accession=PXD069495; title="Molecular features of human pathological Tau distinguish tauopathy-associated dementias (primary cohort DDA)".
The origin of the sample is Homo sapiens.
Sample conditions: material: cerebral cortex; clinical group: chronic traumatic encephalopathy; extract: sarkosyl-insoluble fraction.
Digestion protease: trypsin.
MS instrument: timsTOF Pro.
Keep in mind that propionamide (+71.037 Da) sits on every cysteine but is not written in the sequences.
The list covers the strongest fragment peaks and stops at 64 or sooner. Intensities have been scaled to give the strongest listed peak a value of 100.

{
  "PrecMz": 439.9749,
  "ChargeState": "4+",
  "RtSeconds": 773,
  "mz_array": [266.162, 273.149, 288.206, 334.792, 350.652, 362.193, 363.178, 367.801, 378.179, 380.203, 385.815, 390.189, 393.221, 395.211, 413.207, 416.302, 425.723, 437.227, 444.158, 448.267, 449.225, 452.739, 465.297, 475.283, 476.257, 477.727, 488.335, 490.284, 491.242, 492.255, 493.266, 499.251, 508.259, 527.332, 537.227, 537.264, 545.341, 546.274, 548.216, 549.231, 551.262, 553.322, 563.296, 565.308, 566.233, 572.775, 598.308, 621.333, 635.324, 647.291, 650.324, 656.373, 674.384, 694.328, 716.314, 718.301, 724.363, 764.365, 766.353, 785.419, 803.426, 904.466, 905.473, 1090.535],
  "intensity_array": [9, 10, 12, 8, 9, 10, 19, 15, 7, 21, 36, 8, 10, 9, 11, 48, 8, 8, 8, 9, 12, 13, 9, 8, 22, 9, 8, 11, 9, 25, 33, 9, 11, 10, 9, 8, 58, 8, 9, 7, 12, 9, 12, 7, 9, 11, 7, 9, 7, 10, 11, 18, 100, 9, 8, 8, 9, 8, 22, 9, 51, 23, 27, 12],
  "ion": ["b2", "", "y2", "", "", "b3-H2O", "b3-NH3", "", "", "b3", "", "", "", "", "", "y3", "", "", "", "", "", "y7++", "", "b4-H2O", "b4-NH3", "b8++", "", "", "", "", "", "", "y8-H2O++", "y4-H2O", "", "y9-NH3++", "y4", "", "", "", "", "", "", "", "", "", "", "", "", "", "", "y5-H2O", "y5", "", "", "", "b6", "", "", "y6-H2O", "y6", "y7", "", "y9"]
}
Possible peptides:
* KHNLCGETEEEKIR: 0.99
Modifications: only the fixed ones
Calculated monoisotopic mass: 1755.8574 Da
Precursor error: +7.5 ppm
Bond coverage: 10 of 13
Neutral mass: 1755.870 Da
Looks chimeric with: EANHNVSAPYGR, 3+, precursor 438.88. Ions: 492.26 y4, 563.30 y5, 566.23 b5, 650.32 y6